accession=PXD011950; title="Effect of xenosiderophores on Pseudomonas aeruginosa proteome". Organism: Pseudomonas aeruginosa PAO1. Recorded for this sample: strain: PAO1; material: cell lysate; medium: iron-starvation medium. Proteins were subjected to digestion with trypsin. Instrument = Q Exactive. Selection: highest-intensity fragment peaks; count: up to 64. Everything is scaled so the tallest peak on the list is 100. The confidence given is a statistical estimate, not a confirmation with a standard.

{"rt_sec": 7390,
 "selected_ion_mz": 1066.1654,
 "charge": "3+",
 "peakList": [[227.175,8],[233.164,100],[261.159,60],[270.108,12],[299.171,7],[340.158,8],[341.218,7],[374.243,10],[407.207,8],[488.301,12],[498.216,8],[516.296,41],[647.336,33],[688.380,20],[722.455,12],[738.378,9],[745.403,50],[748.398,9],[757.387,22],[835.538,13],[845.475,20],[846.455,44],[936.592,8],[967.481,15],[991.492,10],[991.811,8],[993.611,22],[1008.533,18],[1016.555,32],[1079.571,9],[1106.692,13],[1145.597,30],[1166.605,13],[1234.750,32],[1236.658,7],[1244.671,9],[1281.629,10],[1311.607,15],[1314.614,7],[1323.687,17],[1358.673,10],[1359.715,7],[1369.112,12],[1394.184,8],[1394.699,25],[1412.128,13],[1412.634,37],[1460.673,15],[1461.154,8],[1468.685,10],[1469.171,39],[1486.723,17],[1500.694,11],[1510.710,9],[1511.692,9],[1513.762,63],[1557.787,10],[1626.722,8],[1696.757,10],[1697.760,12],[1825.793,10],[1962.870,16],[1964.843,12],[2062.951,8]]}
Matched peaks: 516.296 (y4) | 647.336 (y5) | 845.475 (y7) | 1008.533 (y8) | 1079.571 (y9) | 1166.605 (y10) | 1281.629 (y11) | 1510.710 (y13) | 1696.757 (y15) | 1825.793 (y16) | 1962.870 (y17) | 1412.128 (y26++) | 1468.685 (y27++) | 261.159 (b2) | 374.243 (b3) | 233.164 (a2) | 1412.634 (y26++ M+1) | 1697.760 (y15 M+1)
Matches:
1. FILSDSNSSALVHEADNDDSAYVVMPMRL, 90%
Formula: C137H214N36O48S2
Bonds covered: 13 of 28
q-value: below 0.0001
From protein: Beta sliding clamp (dnaN, Q9I7C4)
Residues the ladder does not order: F1-I2, S4-V12, A15-D16, N17-D18, P26-L29
Further peaks fit a co-eluting peptide: IINAATDEVKEIESQYASGLVTQGEKYNK/3 at m/z 1066.88, with 227.175 (b2) | 341.218 (b3) | 738.378 (y6) | 967.481 (y8) | 1236.658 (y11) | 1323.687 (y12) | 1513.762 (b14) | 1557.787 (y14)